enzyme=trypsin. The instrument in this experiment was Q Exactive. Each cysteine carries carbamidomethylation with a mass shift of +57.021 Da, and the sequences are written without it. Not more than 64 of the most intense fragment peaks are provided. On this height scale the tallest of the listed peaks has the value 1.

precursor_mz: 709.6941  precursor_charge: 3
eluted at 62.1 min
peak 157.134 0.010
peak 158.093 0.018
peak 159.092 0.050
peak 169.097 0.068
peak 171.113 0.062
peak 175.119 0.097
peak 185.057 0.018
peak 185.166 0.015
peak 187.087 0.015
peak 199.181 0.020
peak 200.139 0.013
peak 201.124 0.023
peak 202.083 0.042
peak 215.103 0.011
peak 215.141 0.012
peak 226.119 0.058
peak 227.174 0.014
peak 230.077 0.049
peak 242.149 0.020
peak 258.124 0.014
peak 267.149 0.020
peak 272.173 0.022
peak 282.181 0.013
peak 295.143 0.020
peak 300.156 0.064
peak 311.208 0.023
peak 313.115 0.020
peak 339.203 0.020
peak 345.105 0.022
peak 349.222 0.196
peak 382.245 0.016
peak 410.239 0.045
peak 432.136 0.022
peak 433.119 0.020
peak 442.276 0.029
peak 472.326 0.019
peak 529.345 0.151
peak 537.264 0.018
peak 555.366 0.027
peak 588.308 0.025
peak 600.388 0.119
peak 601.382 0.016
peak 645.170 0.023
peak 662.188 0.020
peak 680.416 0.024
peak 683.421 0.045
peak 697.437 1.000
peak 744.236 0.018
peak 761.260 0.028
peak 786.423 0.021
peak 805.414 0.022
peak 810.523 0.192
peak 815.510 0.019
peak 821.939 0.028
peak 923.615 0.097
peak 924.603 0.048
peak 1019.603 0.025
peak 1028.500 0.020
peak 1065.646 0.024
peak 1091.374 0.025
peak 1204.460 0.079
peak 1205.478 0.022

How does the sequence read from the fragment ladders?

Since the precursor at m/z 709.6941 has charge 3+, its neutral mass is 2126.060 Da.

y-ion ladder, read starting at the C-terminus, from H2O plus a proton (19.018):
y1 175.119: +156.101 = R
y(n) 472.326: +297.207 = an unassigned stretch
y(n) 529.345: +57.019 = G
y(n) 600.388: +71.043 = A
y(n) 697.437: +97.049 = P
y(n) 810.523: +113.086 = L/I
y(n) 923.615: +113.092 = L/I
MH+ exceeds the last y ion by 1203.45, corresponding to an unassigned stretch

The b series is read from the N-terminus and starts from a proton (1.007):
b2 230.077: +229.070 = a gap that could be D + N
b3 345.105: +115.028 = D
b4 432.136: +87.031 = S
b6 662.188: +230.052 = maybe D + D
b7 761.260: +99.072 = V
b(n) 1091.374: +330.114 = an unassigned stretch
b(n) 1204.460: +113.086 = L/I

From these steps alone: <229.070>DS<230.052>V<330.114>LLLPAG<297.207>R. I and L are not distinguished.

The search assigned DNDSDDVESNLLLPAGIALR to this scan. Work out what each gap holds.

Gap 229.070 -> DN (229.070)
Gap 230.052 -> DD (230.054)
Gap 330.114 -> ESN (330.118)
Gap 297.207 -> IAL (297.205)
Peptide mass: 2126.049 Da (calculated).

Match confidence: high, 99%
Labelled peaks:
- 697.437: y7
- 349.222: y7^2
- 810.523: y8
- 529.345: y5
- 600.388: y6
- 175.119: y1
- 923.615: y9
- 1204.460: b11
- 169.097: int PA
- 171.113: int GI
- 226.119: int PAG
- 230.077: b2
- 410.239: int PAGIA
- 202.083: a2
- 761.260: b7
- 1091.374: b10
- 680.416: y7-NH3
- 645.170: b6-NH3
- 345.105: b3
- 432.136: b4
- 339.203: int LPAG
- 433.119: int DSDD
- 242.149: int AGI
- 662.188: b6
- 199.181: int LL-CO
- 472.326: y4
- 158.093: y1-NH3
- 744.236: b7-NH3
- 227.174: int LL
- 282.181: int LPA
- 215.103: int DV